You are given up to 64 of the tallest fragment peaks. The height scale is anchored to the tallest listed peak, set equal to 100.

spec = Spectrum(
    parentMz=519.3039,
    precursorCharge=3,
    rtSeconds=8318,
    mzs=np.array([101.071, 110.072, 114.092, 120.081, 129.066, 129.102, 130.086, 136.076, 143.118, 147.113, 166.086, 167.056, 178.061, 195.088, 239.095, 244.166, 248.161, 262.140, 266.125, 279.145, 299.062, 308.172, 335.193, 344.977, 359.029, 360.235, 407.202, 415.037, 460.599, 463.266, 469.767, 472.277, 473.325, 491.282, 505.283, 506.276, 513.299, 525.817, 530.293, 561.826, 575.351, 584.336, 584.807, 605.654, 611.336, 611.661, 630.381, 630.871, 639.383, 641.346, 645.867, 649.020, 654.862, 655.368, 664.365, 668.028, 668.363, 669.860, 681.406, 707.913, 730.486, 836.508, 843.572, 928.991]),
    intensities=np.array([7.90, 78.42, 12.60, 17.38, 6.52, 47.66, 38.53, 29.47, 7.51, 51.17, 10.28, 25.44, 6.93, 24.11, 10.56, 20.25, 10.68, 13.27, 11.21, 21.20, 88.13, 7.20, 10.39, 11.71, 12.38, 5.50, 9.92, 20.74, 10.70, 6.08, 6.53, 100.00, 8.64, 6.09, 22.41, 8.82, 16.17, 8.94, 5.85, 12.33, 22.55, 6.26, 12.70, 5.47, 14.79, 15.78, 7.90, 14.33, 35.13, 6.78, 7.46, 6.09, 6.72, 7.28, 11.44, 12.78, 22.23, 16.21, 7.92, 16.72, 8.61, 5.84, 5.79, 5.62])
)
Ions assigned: 147.113 (y1 +K), 248.161 (y2 +T), 335.193 (y3 +S), 525.817 (y9(2+)), 575.351 (y10(2+) +V), 639.383 (y11(2+) +Q), 707.913 (y12(2+) +H), 472.277 (y12(3+)), 279.145 (b2 +[Acetyl]-VH), 407.202 (b3 +Q), 506.276 (b4 +V), 469.767 (b7(2+) +LYR), 505.283 (b8(2+) +A), 561.826 (b9(2+) +L), 129.102 (y1-18), 130.086 (y1-17), 630.381 (y11-18(2+)), 630.871 (y11-17(2+)), 645.867 (b11-18(2+)), 114.092 (a1), 513.299 (prec-18(3+)), 266.125 (HQ internal), 101.071 (imm Q), 110.072 (imm H), 136.076 (imm Y)
Plausible peptides:
1) [Acetyl]-VHQVLYRALVSTK (confidence 99%)
Modified residues: acetylation on the N-terminus; Chemical formula: C71H118N20O19; Mass error: +1.1 ppm; Matched intensity: 55%; Bonds covered: 10 of 12; Observed mass: 1554.890 Da

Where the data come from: Biological source: Homo sapiens. Conditions of this sample: method: Q Exactive, LC-MS/MS. Peptides were produced with trypsin as the protease. Fragmentation was carried out by HCD.